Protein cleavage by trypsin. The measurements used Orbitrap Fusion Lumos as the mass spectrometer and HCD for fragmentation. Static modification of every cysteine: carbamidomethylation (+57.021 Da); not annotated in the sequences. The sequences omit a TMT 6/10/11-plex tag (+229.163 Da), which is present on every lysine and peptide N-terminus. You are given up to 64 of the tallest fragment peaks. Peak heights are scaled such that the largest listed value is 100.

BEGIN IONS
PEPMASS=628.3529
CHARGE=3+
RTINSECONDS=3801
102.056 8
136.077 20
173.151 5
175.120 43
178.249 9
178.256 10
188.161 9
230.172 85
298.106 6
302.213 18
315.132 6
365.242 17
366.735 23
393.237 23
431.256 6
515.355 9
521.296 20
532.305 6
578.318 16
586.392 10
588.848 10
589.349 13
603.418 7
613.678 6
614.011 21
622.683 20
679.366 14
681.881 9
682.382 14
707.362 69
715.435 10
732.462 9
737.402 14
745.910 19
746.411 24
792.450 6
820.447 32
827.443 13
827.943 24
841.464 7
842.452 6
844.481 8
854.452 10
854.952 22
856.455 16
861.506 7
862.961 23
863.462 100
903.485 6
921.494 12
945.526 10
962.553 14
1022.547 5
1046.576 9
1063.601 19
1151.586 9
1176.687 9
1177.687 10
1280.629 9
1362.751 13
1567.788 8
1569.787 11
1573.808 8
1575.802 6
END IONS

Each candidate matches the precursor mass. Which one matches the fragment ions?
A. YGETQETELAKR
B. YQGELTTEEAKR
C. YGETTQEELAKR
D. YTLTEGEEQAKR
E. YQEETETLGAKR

Select B (YQGELTTEEAKR).

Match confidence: 99%
Peak assignments: y1 175.120, y3 603.418, y3²⁺ 302.213, y4 732.462, y4²⁺ 366.735, y5 861.506, y5²⁺ 431.256, y6 962.553, y7 1063.601, y7²⁺ 532.305, y8 1176.687, y8²⁺ 588.848, y10 1362.751, y10²⁺ 681.881, y11²⁺ 745.910, b1 393.237, b2 521.296, b3 578.318, b4 707.362, b5 820.447, b6 921.494, b7 1022.547, b8 1151.586, b9 1280.629, y2-NH3 515.355, y3-NH3 586.392, y4-NH3 715.435, y5-NH3 844.481, y6-NH3 945.526, y7-NH3 1046.576, y11-NH3²⁺ 737.402, b6-H2O 903.485, a1 365.242, a4 679.366, a5 792.450, internal QGE 315.132, immonium E 102.056, immonium Y 136.077, intact tag 230.172, y8²⁺ isotope 589.349, y10²⁺ isotope 682.382, y11²⁺ isotope 746.411, y8 isotope 1177.687